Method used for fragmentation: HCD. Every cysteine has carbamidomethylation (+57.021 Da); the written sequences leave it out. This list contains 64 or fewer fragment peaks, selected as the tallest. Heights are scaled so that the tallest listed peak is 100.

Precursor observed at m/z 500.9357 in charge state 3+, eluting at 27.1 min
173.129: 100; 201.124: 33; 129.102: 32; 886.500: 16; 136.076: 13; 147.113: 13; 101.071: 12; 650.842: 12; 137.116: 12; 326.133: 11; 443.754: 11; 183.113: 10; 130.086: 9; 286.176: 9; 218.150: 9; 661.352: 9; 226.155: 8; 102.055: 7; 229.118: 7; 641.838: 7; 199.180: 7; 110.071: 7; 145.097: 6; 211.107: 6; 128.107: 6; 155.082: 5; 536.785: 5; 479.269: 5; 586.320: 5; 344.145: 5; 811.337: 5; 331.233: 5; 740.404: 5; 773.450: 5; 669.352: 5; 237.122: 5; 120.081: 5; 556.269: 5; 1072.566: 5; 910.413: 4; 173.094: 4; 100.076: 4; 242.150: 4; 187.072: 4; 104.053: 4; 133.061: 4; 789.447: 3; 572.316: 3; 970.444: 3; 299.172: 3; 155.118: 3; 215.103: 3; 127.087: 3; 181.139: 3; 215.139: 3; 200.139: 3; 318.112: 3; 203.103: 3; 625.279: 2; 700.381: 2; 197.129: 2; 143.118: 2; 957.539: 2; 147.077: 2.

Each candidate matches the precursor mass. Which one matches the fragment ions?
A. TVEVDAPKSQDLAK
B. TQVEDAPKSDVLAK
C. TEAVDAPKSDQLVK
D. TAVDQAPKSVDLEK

Candidate A.

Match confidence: 99%
Ion assignments: a(2) 173.129; b(2) 201.124; y(1)-H2O 129.102; y(8) 886.500; y(1) 147.113; imm Q 101.071; y(12)^2+ 650.842; int EVD-H2O 326.133; y(8)^2+ 443.754; b(2)-H2O 183.113; y(1)-NH3 130.086; y(2) 218.150; y(6) 661.352; int PK 226.155; imm E 102.055; int VE 229.118; y(12)-H2O^2+ 641.838; int VE-H2O 211.107; y(10)^2+ 536.785; y(9)^2+ 479.269; y(11)^2+ 586.320; int EVD 344.145; y(3) 331.233; int PKSQD 556.269; y(10) 1072.566; int DA 187.072; y(7) 789.447; int VD 215.103; y(2)-H2O 200.139; y(13)^2+ 700.381; y(9) 957.539